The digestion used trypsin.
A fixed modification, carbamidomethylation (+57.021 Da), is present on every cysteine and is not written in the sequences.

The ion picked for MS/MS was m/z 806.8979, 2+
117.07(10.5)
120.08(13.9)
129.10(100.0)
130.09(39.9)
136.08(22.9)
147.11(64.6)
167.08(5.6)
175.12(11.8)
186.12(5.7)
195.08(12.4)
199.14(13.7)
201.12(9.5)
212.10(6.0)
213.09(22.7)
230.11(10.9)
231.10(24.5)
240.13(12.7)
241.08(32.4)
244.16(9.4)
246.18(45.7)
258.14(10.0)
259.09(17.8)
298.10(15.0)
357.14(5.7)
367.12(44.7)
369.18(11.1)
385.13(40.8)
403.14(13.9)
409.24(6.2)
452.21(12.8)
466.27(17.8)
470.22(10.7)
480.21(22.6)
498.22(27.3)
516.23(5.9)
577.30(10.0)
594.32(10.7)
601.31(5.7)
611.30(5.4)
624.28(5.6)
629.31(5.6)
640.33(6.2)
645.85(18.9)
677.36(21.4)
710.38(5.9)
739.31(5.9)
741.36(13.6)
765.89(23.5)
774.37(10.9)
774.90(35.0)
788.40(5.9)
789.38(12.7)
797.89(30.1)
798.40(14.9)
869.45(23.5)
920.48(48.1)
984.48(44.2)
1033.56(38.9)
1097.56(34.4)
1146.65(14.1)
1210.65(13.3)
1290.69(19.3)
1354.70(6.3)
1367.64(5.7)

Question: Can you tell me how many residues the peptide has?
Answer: 14 amino acid residues.

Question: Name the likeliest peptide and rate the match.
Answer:
- EEGSLLDKM[+15.9949]QGYVK, probability 99%

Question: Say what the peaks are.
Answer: 129.10 [y(1)-H2O], 147.11 [y(1)], 920.48 [y(8)-CH4SO], 246.18 [y(2)], 984.48 [y(8)], 385.13 [b(4)-H2O], 130.09 [y(1)-NH3], 1033.56 [y(9)-CH4SO], 774.90 [precursor-CH4SO++], 1097.56 [y(9)], 241.08 [b(2)-H2O], 797.89 [precursor-H2O++], 498.22 [b(5)-H2O], 231.10 [a(2)], 869.45 [y(7)], 136.08 [immonium Y], 677.36 [y(6)-CH4SO], 259.09 [b(2)], 466.27 [y(4)], 298.10 [b(3)-H2O], 1146.65 [y(10)-CH4SO], 403.14 [b(4)], 741.36 [y(6)], 1210.65 [y(10)], 240.13 [int. GSL-H2O], 594.32 [y(5)], 577.30 [y(5)-NH3], 258.14 [int. GSL], 201.12 [int. SL], 1354.70 [y(12)], 409.24 [y(3)], 516.23 [b(5)], 601.31 [a(6)], 629.31 [b(6)], 611.30 [b(6)-H2O]

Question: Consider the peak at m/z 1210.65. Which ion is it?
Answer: What appears at m/z 1210.65 is y(10), namely the last 10 residues (LLDKMQGYVK), charge 1+.